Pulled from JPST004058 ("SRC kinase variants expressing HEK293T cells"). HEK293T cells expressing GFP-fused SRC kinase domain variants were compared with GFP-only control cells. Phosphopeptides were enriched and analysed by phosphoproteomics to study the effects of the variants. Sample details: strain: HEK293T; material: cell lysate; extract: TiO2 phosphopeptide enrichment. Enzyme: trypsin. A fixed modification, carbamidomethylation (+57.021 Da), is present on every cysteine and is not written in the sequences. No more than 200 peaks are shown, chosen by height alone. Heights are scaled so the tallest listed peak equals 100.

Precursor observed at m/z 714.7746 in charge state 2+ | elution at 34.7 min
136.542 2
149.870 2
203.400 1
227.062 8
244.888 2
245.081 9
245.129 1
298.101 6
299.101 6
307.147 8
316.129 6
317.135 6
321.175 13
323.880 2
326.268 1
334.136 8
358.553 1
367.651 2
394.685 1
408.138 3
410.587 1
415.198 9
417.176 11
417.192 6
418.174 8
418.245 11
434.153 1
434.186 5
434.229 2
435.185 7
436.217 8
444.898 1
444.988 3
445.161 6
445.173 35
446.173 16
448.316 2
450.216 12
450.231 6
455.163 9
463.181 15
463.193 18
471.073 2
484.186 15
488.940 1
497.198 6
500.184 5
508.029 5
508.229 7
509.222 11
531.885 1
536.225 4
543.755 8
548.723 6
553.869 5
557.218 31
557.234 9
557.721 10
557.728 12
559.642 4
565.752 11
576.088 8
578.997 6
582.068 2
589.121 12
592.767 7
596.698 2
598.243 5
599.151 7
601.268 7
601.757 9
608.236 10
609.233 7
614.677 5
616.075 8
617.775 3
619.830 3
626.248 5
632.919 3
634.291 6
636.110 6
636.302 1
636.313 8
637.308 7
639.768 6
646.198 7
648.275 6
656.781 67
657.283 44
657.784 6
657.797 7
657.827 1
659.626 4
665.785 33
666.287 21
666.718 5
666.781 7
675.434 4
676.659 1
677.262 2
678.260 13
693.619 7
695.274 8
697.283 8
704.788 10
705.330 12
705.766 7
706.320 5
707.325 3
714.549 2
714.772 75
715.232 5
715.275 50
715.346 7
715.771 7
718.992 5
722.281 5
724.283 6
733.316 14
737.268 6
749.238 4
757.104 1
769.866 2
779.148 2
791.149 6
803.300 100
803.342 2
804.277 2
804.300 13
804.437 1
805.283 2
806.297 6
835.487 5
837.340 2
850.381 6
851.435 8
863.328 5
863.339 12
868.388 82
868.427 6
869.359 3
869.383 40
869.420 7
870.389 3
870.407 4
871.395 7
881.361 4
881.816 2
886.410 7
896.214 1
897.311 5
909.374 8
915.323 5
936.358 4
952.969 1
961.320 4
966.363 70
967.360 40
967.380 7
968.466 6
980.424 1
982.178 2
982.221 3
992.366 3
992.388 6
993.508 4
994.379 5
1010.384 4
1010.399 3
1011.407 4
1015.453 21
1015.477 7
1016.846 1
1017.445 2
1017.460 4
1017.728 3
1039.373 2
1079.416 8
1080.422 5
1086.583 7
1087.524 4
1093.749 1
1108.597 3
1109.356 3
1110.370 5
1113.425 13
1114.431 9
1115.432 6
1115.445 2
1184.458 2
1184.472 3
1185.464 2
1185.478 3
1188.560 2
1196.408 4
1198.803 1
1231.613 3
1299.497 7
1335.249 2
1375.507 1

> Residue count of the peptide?
11 residues.

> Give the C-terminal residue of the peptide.
The residue is lysine (K).

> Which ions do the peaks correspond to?
* 321.175 = y3+
* 450.216 = y4+
* 636.302 = y5+
* 803.300 = y6+
* 966.363 = y7+
* 1113.425 = y8+
* 557.218 = y8++
* 1184.472 = y9+
* 1299.497 = y10+
* 245.081 = b2+
* 463.181 = b4+
* 626.248 = b5+
* 705.330 = y6-H3PO4+
* 868.388 = y7-H3PO4+
* 1015.453 = y8-H3PO4+
* 508.229 = y8-H3PO4++
* 543.755 = y9-H3PO4++
* 601.268 = y10-H3PO4++
* 227.062 = b2-H2O+
* 298.101 = b3-H2O+
* 445.173 = b4-H2O+
* 608.236 = b5-H2O+
* 695.274 = b6-H3PO4+
* 881.361 = b7-H3PO4+
* 961.320 = b7-H2O+
* 1010.384 = b8-H3PO4+
* 1184.458 = b10-H3PO4+
* 435.185 = a4+
* 665.785 = parent-H3PO4++
* 705.766 = parent-H2O++
* 714.772 = parent++
* 316.129 = int WE
* 446.173 = b4-H2O+ isotope
* 557.721 = y8++ isotope
* 666.287 = parent-H3PO4++ isotope
* 715.275 = parent++ isotope
* 715.771 = parent++ 2nd isotope
* 804.300 = y6+ isotope
* 967.360 = y7+ isotope
* 1114.431 = y8+ isotope
* 1115.432 = y8+ 2nd isotope
* 1185.464 = b10-H3PO4+ isotope
* 1185.478 = y9+ isotope

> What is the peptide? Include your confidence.
EDAFYS[+79.9663]WESSK (confidence 0.95)

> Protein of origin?
Eukaryotic translation initiation factor 4 gamma 1 (EIF4G1, Q04637), residues 1557 to 1567.

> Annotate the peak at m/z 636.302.
The identity of the m/z 636.302 peak is y5+: the last 5 residues (WESSK), charge 1+.

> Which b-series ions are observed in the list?
b2, b4 and b5.